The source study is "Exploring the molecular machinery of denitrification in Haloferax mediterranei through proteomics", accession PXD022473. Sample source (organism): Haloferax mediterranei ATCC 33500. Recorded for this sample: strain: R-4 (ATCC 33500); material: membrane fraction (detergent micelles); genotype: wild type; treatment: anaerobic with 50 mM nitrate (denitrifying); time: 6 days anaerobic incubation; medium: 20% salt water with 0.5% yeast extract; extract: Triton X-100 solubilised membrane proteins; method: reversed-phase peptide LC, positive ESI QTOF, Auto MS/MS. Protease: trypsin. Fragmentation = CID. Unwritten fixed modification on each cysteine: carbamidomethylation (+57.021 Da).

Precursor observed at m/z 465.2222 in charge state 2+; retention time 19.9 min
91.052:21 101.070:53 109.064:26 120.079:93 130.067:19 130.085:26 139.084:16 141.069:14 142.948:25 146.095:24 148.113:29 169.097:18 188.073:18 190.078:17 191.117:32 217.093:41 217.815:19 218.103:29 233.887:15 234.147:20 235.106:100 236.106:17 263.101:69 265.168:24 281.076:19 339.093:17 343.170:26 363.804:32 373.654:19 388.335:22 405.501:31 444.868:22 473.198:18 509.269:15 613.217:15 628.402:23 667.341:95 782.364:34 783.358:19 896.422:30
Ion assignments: 101.070: imm. Q, 120.079: imm. F, 130.085: y1-17, 235.106: a2, 263.101: b2, 509.269: y4, 667.341: y6, 782.364: y7
Match: FDSAQAYK - probable
PTMs: none
Formula: C42H60N10O14
Calculated monoisotopic mass: 928.4290 Da
Precursor mass error: +0.9 ppm
Matched intensity: 40%
Bond coverage: 3 of 7
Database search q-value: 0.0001